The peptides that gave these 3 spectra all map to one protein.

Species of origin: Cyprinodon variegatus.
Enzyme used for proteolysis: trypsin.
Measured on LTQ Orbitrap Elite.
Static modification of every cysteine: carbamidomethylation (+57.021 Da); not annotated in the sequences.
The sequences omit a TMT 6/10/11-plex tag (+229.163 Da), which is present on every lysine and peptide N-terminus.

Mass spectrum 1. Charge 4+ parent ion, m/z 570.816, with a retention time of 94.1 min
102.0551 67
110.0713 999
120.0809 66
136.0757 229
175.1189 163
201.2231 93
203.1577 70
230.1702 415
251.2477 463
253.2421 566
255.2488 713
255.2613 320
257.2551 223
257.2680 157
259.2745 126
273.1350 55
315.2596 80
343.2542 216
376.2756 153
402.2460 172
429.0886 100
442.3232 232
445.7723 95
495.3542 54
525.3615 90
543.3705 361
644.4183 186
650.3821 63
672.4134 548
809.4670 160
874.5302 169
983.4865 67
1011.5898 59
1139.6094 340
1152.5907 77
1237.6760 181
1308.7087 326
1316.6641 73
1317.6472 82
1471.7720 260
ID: IVTEHYATFDKDNIR [confident, 99%]
Identified fragments:
- 110.0713: Imm-H
- 672.4134: b4
- 230.1702: whole tag
- 543.3705: b3
- 1308.7087: y9
- 1471.7720: y10
- 442.3232: b2
- 136.0757: Imm-Y
- 343.2542: b1
- 644.4183: a4
- 1237.6760: y8
- 402.2460: y3
- 874.5302: y5
- 175.1189: y1
- 809.4670: b5
- 525.3615: b3-H2O
- 315.2596: a1
- 102.0551: Imm-E
- 120.0809: Imm-F

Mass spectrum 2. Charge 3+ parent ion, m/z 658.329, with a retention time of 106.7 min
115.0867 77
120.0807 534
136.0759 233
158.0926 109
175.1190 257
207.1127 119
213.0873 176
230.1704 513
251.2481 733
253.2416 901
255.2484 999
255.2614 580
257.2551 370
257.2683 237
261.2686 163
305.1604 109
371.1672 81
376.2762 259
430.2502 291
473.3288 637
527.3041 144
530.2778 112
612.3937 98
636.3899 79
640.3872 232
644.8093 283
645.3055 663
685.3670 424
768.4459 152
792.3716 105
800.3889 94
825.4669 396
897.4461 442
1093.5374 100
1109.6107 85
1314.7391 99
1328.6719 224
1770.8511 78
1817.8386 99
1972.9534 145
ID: QGDDFAGRPDLYSFR [confident, 99%]
Identified fragments:
- 645.3055: b4
- 120.0807: Imm-F
- 230.1704: whole tag
- 897.4461: y7
- 685.3670: y5
- 644.8093: b10++
- 175.1190: y1
- 136.0759: Imm-Y
- 1328.6719: y11
- 530.2778: b3
- 305.1604: y2-NH3
- 158.0926: y1-NH3
- 792.3716: b5
- 1093.5374: y9-NH3
- 800.3889: y6

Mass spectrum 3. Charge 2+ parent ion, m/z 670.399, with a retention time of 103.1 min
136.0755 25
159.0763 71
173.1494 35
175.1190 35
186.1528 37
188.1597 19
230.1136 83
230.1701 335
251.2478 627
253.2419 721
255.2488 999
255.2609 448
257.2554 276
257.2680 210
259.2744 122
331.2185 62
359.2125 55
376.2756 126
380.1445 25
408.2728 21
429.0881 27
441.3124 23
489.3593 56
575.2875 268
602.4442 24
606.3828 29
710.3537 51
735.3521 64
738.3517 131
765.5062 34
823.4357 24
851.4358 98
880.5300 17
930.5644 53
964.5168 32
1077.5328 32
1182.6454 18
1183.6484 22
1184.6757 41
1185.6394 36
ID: ETDYLIK [confident, 99%]
Identified fragments:
- 230.1701: whole tag
- 575.2875: b3
- 738.3517: b4
- 376.2756: y1
- 851.4358: b5
- 331.2185: a1
- 489.3593: y2
- 359.2125: b1
- 710.3537: a4
- 765.5062: y4
- 964.5168: b6
- 136.0755: Imm-Y
- 602.4442: y3
- 823.4357: a5
- 880.5300: y5

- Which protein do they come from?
  Cytochrome P450 1A (A0A3Q2CQH2).

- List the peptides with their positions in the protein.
  QGDDFAGRPDLYSFR (104-118), ETDYLIK (171-177), IVTEHYATFDKDNIR (270-284).

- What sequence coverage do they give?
  Covered residues: 37/521 (7%).